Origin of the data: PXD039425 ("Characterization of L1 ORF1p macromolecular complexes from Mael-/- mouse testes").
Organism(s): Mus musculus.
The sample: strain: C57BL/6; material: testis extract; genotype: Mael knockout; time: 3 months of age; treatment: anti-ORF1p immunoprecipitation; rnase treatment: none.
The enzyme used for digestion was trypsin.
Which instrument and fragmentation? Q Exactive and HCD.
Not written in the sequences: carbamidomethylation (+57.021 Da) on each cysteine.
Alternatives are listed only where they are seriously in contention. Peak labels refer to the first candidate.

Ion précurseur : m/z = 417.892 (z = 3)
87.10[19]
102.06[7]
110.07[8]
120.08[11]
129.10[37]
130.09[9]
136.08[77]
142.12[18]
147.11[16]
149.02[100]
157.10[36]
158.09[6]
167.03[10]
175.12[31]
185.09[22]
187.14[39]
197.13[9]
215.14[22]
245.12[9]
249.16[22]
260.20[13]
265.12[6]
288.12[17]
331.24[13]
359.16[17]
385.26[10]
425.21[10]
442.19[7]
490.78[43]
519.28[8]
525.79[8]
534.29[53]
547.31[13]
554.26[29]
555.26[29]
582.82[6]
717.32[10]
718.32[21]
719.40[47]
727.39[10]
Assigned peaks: 175.12 = y1 | 385.26 = y3 | 727.39 = y6 | 490.78 = y8(2+) | 534.29 = y9(2+) | 582.82 = y10(2+) | 185.09 = b2 | 158.09 = y1-NH3 | 157.10 = a2
Proposed sequence: SPSPRPNMPIR, 99%
Modified residues: none | Monoisotopic mass: 1250.6554 Da | Bond coverage: 6 of 10 | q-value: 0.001 | Source protein: 3'-5' RNA helicase YTHDC2 (Ythdc2, B2RR83) | Protein positions: 1294-1304 | Species: Mus musculus | Residues the ladder does not order: P4-R5, P6-M8, P9-I10